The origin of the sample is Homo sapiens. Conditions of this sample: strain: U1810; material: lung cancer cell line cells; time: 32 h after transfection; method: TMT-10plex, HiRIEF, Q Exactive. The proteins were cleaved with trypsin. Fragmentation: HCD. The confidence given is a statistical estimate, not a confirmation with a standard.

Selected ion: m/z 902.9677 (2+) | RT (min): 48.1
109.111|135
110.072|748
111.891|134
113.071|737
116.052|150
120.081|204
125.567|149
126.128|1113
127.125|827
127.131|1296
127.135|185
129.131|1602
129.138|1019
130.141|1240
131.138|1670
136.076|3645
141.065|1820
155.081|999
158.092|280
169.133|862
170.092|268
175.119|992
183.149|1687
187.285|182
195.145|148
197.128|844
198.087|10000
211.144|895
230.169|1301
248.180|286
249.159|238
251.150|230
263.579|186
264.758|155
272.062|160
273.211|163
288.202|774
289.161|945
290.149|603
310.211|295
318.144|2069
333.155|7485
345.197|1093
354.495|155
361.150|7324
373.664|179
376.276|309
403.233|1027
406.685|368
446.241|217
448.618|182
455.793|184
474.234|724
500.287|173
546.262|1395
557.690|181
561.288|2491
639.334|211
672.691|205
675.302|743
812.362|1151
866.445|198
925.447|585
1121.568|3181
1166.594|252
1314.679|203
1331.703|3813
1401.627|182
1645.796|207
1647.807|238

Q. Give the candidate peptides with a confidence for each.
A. (+43.01)-PGYIPIPVLHEGAENR - very high, 99%

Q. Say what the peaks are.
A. 175.12 (y1); 289.16 (y2); 546.26 (y5); 675.30 (y6); 812.36 (y7); 925.45 (y8); 1121.57 (y10); 561.29 (y10++); 1331.70 (y12); 141.07 (b1); 198.09 (b2); 361.15 (b3); 474.23 (b4); 158.09 (y1-NH3); 1314.68 (y12-NH3); 113.07 (a1); 170.09 (a2); 333.16 (a3); 446.24 (a4); 169.13 (int(PV-CO)); 183.15 (int(IP-CO)); 197.13 (int(PV)); 211.14 (int(IP)); 251.15 (int(LH)); 310.21 (int(IPV)); 110.07 (imm H); 136.08 (imm Y)

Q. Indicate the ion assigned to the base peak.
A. You are looking at b2 at m/z 198.087, which corresponds to the first 2 residues (PG), charge 1+.

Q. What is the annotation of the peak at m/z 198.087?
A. At m/z 198.087 the ion is b2, which denotes the first 2 residues (PG), charge 1+.

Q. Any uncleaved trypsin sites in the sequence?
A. None.